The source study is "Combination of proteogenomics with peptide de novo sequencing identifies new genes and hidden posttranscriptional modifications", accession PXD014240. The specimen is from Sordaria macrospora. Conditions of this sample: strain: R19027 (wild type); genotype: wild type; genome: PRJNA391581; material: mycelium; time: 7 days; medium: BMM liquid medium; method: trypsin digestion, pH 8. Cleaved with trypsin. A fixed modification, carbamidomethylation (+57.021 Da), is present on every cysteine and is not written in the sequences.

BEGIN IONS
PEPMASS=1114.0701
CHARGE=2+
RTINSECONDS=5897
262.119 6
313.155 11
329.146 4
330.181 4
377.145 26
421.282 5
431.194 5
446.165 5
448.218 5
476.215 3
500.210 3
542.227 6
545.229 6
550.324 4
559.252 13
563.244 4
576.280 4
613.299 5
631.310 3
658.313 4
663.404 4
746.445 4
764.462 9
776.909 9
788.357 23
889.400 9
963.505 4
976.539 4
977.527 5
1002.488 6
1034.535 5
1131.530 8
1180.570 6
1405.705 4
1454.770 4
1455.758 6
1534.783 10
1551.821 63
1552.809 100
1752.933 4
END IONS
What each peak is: 576.280 = y4 | 788.357 = y6 | 889.400 = y7 | 1002.488 = y8 | 1131.530 = y9 | 1454.770 = y12 | 1551.821 = y13 | 262.119 = b2 | 377.145 = b3 | 476.215 = b4 | 563.244 = b5 | 559.252 = y4-NH3 | 1534.783 = y13-NH3 | 545.229 = b5-H2O | 658.313 = b6-H2O | 448.218 = a4 | 329.146 = internal-NDV | 421.282 = internal-IPPL | 550.324 = internal-PPLIE | 663.404 = internal-PPLIEL
Ranked matches:
#1 FNDVSIPPLIELTPDNWEK [very strong]
Modifications: none
Elemental formula: C103H155N23O32
Monoisotopic mass: 2226.1208 Da
Mass error: +2.2 ppm
Explained intensity: 51%
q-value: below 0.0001
Species: Sordaria macrospora
Neutral mass: 2226.126 Da
Order not fixed by the main ion series: F1-N2, P8-I10, P14-D15, N16-K19